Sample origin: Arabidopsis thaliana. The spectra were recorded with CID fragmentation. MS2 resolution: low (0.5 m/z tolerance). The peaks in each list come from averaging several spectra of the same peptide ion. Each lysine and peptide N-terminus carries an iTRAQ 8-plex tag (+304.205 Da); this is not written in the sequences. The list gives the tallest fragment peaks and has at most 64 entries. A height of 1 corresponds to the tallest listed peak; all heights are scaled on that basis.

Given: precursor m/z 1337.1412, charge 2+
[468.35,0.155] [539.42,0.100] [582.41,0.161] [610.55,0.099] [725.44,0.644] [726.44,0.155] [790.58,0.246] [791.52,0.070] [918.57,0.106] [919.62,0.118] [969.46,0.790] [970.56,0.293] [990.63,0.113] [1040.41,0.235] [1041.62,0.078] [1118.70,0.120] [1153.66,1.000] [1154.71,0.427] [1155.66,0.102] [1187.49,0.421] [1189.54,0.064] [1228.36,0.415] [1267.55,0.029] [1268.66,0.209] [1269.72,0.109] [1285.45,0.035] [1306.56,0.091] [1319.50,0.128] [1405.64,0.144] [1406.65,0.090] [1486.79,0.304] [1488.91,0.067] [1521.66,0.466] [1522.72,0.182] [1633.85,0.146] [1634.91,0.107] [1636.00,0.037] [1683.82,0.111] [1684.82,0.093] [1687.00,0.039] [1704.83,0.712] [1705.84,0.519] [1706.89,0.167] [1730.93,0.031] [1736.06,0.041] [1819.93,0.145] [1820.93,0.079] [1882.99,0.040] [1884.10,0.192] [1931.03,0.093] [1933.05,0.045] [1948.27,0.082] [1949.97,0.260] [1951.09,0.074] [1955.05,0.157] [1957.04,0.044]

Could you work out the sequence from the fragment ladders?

For the precursor at m/z 1337.1412 in charge state 2+, the neutral mass is 2672.268 Da.

Here is the y series, read from the C-terminus and starting from water plus a proton (19.018):
y? 790.58: +771.56 = a stretch of undetermined residues
y? 919.62: +129.04 = E
y? 990.63: +71.01 = A
y? 1153.66: +163.03 = Y
y? 1268.66: +115.00 = D
y? 1486.79: +218.13 = a gap (could be A + F, or A + M(+15.99), or C + D, or M + S, in either order)
y? 1633.85: +147.06 = F
y? 1704.83: +70.98 = A
y? 1819.93: +115.10 = D
What is left from the last y ion to MH+: 853.35 = a stretch of undetermined residues

b fragments, read from the N-terminus, starting with one proton (1.007):
b1 468.35: +467.34 = Y with the terminal +304.21
b2 539.42: +71.07 = A
b3 610.55: +71.13 = A
b4 725.44: +114.89 = D
b6 969.46: +244.02 = a gap (could be D + E, or F + P, or L/I + M, or M(+15.99) + P, in either order)
b7 1040.41: +70.95 = A
b8 1187.49: +147.08 = F
b10 1405.64: +218.15 = a gap (could be A + F, or A + M(+15.99), or C + D, or M + S, in either order)
b12 1683.82: +278.18 = a gap (could be D + Y, or F + M, or M + M(+15.99), in either order)
b? 1955.05: +271.23 = a gap (could be D + R, in either order)
Last b ion to MH+ minus water: 700.21 = a stretch of undetermined residues

Joining the ladders at b 725.44 and y 1819.93: 128.91 = E
Joining the ladders at b 1955.05 and y 790.58: 71.35 = A

The steps fix YAADEDAF<gap 218.15>DYAEA<gap 700.21>, where a mass stands for residues that they leave open.

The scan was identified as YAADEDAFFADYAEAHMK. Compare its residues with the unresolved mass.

The gap of 218.15 is FA, calculated 218.106.
The gap of 700.21 is HMK[iTRAQ8plex], calculated 700.400.
The whole peptide comes to 2672.268 Da, against 2672.268 measured.

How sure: very high, 99%
Annotation: y7 1153.66, b6 969.46, y12 1704.83, b4 725.44, y12 13C 1705.84, y7 13C 1154.71, b8 1187.49, y10 1486.79, b6 13C 970.56, y4 790.58, b7 1040.41, y8 1268.66, y2 or a3 582.41, b15 1955.05, b4 13C 726.44, b1 468.35, y11 1633.85, y13 1819.93, b10 1405.64, y5 919.62, y6 990.63, b12 1683.82, y8 13C 1269.72, y11 13C 1634.91, b2 539.42, b3 610.55, b12 13C 1684.82, y14-H2O 1931.03, b10 13C 1406.65, y13 13C 1820.93, y4 13C 791.52, y12-H2O 1687.00